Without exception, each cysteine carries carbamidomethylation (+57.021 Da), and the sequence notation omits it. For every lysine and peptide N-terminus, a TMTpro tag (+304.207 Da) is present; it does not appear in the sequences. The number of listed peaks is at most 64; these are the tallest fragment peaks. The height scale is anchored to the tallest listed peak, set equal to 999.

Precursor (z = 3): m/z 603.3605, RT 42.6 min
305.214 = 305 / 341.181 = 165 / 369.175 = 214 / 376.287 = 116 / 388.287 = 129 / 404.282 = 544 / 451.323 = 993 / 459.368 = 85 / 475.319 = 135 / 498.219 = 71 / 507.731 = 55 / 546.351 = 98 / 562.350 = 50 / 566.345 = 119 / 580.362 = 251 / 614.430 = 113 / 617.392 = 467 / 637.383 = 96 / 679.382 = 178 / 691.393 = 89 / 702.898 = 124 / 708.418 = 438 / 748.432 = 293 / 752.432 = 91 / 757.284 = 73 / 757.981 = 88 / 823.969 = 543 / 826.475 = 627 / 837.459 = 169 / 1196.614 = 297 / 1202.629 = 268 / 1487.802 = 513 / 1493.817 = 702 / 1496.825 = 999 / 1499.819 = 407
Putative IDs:
- VAAAMPVRAADK	secure, 99%
PTMs: only the fixed ones
Formula: C67[13C]14H140N18[15N]4O21S
Theoretical neutral mass: 1807.0635 Da
Cleavages seen: 9 of 11
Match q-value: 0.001
Protein: SNW domain-containing protein 1 (SNW1, Q13573)
Location: 159-170
Precursor neutral mass: 1807.060 Da
Peak labels:
ion	m/z
cleaved tag	305.214
a1	376.287
b1	404.282
y1	451.323
b2	475.319
b3	546.351
y2	566.345
b4	617.392
y3	637.383
b11++	679.382
y4-NH3	691.393
y11++	702.898
y4	708.418
b5	748.432

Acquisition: Derived from Homo sapiens. The digest was prepared with trypsin. These spectra were measured on Q Exactive.